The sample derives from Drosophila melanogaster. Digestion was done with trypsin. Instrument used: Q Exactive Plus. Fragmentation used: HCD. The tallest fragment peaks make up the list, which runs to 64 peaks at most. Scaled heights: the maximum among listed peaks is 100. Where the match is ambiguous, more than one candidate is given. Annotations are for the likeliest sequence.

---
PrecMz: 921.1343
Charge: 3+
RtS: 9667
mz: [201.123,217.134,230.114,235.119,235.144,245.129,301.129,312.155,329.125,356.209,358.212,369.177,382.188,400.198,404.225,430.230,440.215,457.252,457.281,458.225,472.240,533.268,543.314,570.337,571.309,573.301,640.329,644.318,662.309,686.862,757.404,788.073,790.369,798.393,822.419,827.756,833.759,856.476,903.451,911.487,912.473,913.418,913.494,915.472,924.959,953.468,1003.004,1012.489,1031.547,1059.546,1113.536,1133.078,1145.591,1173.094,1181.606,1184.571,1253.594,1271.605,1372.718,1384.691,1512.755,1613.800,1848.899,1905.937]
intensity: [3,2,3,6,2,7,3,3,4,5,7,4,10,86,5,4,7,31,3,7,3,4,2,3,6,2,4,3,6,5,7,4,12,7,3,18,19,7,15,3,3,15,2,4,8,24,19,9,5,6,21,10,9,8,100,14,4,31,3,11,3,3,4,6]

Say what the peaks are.
230.114: int(TGA), 235.119: int(HP), 235.144: a2, 245.129: b2-H2O, 301.129: int(YH), 358.212: int(PFI), 382.188: b3-H2O, 400.198: b3, 404.225: y4, 457.252: b8^2, 457.281: int(PFIV), 533.268: y5, 573.301: y10^2, 644.318: b5, 662.309: y6, 686.862: y12^2, 757.404: b6, 788.073: y21^3, 790.369: y7, 833.759: y22^3, 856.476: b7, 903.451: y8, 913.494: b8, 924.959: y16^2, 953.468: y17^2, 1003.004: y18^2, 1031.547: y9, 1059.546: y19^2, 1133.078: y20^2, 1145.591: y10, 1173.094: y21-NH3^2, 1181.606: y21^2, 1372.718: y12, 1848.899: y16, 1905.937: y17

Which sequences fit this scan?
VYHPFIVGPYSENLNKLQEETGAR
Confidence: 99%